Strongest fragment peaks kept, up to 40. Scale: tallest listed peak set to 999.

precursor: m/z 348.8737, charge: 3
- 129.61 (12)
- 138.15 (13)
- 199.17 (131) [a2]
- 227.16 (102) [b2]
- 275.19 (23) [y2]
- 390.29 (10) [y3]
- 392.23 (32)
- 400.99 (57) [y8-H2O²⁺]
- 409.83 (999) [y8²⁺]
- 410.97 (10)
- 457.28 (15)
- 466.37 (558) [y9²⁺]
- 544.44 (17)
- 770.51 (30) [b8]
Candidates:
  ILGNGSLDKK [fairly confident, 90%]
Calculated mass: 1043.5975 Da | Mass error: +1.7 ppm | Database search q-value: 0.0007 | Protein: Large ribosomal subunit protein uL15 (rplO, A6QJ73) | Residues: 111-120 | Precursor neutral mass: 1043.599 Da

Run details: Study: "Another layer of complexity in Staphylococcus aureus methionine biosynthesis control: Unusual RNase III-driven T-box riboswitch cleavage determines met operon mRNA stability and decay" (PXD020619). Sample organism: Staphylococcus aureus subsp. aureus str. Newman. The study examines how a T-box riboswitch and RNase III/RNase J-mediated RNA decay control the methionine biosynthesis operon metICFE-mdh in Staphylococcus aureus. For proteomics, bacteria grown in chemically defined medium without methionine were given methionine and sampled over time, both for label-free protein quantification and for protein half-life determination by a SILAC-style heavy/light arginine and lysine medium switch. Experimental condition: strain: Newman; material: cells; medium: chemically defined medium without methionine; treatment: methionine addition after methionine deprivation; dose: 10 mM methionine. Protease used: trypsin. MS2 resolution: low (0.5 m/z tolerance).